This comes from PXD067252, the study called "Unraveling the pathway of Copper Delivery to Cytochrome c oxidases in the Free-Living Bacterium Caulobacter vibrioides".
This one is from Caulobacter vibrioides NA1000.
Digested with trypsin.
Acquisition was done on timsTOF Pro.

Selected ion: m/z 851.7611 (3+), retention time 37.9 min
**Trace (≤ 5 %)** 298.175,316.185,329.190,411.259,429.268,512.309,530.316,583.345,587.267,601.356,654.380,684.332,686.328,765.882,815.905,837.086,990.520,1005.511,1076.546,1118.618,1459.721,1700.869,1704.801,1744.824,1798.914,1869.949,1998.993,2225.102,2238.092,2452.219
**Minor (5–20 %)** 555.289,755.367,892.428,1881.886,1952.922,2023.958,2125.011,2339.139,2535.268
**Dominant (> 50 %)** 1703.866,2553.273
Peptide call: TITLTAAHDGFTFTALHAEPEGPR
Probability: 99%
Mods: none | Molecular formula: C114H173N31O36 | Monoisotopic mass: 2552.2660 Da | Error: -1.8 ppm | Bond coverage: 15 of 23 | From protein: Carboxymethylenebutenolidase (CCNA_00511, A0A0H3C611) | Position in protein: 4-27 | Protein's organism: Caulobacter vibrioides | Measured neutral mass: 2552.261 Da | Stretches of unproven order: D9-T14, P20-E21, G22-R24
Identified fragments: 329.190: y3, 555.289: y5, 684.332: y6, 755.367: y7, 892.428: y8, 1005.511: y9, 1076.546: y10, 1744.824: y16, 1881.886: y17, 1952.922: y18, 2023.958: y19, 2125.011: y20, 2238.092: y21, 2339.139: y22, 2452.219: y23, 316.185: b3, 429.268: b4, 530.316: b5, 601.356: b6, 1798.914: b17, 1869.949: b18, 1998.993: b19, 2225.102: b21, 298.175: b3-H2O, 411.259: b4-H2O, 512.309: b5-H2O, 583.345: b6-H2O, 654.380: b7-H2O, 1459.721: b14-H2O, 765.882: b15-H2O++, 2553.273: prec